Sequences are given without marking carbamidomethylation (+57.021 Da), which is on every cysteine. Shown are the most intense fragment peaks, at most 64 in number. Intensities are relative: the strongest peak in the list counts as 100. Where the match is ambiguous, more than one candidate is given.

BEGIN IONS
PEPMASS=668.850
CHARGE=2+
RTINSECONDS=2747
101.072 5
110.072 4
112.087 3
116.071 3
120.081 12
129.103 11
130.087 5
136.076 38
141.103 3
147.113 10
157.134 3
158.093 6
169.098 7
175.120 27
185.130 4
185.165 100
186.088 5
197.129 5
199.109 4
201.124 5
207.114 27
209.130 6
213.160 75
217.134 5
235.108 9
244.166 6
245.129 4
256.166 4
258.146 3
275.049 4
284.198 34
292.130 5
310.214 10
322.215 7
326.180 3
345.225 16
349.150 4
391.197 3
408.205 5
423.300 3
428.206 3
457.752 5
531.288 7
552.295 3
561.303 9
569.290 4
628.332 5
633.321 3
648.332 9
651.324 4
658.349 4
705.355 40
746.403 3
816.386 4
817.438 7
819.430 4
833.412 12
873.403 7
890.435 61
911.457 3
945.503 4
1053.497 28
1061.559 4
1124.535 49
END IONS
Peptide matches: {"VIAYGQGSSEGLR": "confident"}
Species: Homo sapiens
Measured neutral mass: 1335.685 Da
Order taken from the database: V1-I2, S9-E10, G11-L12
Assigned peaks:
  101.072 imm Q
  112.087 imm R-NH3
  136.076 imm Y
  157.134 int. IA-CO
  158.093 y1-NH3
  175.120 y1
  185.130 int. IA
  185.165 a2
  186.088 int. GQ
  207.114 int. AY-CO
  213.160 b2
  235.108 int. AY
  284.198 b3
  292.130 int. AYG
  345.225 y3
  349.150 int. YGQ
  408.205 y8-H2O++
  561.303 y5
  648.332 y6
  705.355 y7
  816.386 y8-NH3
  833.412 y8
  873.403 y9-NH3
  890.435 y9
  1053.497 y10
  1124.535 y11

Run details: Sample origin: Homo sapiens. Precursors were fragmented using HCD.